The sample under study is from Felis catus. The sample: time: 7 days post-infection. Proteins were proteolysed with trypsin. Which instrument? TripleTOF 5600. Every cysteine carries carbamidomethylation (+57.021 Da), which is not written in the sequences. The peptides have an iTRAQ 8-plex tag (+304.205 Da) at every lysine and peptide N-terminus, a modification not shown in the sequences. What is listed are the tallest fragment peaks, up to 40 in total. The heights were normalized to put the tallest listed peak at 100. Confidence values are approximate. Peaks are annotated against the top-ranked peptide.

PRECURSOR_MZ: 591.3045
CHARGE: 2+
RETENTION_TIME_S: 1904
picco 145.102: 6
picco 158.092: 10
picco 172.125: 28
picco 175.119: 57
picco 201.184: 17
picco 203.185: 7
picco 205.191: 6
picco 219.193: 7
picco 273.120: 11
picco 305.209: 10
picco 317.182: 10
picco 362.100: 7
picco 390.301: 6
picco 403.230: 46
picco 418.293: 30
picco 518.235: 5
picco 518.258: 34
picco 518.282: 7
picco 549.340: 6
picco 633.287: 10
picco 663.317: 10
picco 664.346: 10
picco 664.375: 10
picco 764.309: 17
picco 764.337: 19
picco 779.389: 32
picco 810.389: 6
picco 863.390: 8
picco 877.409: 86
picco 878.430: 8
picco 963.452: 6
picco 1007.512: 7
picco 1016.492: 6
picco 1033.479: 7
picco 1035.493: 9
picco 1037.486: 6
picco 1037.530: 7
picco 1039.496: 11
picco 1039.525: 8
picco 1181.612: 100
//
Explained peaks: y1 +R (175.12), y3 +LD (403.23), y4 +D (518.26), y5 +D (633.29), y6 +M (764.34), b1 +I (418.29), b2 +M (549.34), b3 +D (664.38), b4 +D (779.39), b6 +LD (1007.51), y1-NH3 (158.09), y2-NH3 (273.12), a1 (390.30), p (1181.61), internal-MDD (362.10)
Proposed peptide: IMDDLDR
Assignment confidence: 95%
Runners-up: none found
Chemical formula: C42[13C]7H84N13[15N]O17S
Calculated monoisotopic mass: 1180.6065 Da
Error: -10.2 ppm
Matched intensity: 56%
Bond coverage: 5 of 6
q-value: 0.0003
Order not shown by the fragments: L5-D6